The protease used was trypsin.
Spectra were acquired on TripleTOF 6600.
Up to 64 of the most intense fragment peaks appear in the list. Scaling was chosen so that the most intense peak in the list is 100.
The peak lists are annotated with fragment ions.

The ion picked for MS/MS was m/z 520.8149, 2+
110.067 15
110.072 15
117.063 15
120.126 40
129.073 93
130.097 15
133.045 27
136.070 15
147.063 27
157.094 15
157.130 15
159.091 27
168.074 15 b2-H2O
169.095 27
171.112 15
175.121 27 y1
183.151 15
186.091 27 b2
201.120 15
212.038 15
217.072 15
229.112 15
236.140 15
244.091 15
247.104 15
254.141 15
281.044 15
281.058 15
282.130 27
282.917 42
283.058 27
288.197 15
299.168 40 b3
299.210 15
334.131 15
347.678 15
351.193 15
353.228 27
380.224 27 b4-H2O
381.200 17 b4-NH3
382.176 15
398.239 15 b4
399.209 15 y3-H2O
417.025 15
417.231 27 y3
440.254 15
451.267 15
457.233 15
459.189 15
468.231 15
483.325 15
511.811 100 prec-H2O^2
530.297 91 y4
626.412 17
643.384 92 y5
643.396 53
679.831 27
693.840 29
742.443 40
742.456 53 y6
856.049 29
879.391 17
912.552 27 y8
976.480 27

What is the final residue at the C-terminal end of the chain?
Arginine (R).

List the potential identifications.
- QGIVLLQNR [99%]

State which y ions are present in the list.
y1, y3, y4, y5, y6 and y8.

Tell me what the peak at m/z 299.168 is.
The annotation at m/z 299.168 is b3, which stands for the first 3 residues (QGI), charge 1+.

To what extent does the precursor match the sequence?
We calculate m/z 520.8142, so the error is +1.4 ppm.